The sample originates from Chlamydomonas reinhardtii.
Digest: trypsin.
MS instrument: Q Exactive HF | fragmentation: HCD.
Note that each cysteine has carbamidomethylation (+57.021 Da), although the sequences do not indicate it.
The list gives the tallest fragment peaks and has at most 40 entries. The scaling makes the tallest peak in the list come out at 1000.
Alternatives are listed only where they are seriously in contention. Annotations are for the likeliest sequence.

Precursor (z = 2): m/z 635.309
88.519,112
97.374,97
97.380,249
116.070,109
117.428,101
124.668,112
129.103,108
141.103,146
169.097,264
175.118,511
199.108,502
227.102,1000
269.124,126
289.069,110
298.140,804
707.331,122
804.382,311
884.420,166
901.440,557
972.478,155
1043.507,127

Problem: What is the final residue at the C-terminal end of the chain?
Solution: Residue: arginine (R).

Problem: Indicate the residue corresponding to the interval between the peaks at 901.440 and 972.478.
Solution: The difference is 71.038, which corresponds to alanine (A), residue mass 71.037.

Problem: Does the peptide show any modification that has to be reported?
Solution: The answer is no.

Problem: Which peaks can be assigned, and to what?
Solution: {"175.118": "y1 +R", "707.331": "y7", "804.382": "y8 +P", "901.440": "y9 +P", "972.478": "y10 +A", "1043.507": "y11 +A", "227.102": "b2 +PE", "298.140": "b3 +A", "884.420": "y9-NH3", "199.108": "a2", "141.103": "AP-CO internal", "169.097": "AP internal"}

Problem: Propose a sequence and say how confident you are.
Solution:
* PEAAPPAASSSER (prob. 99%)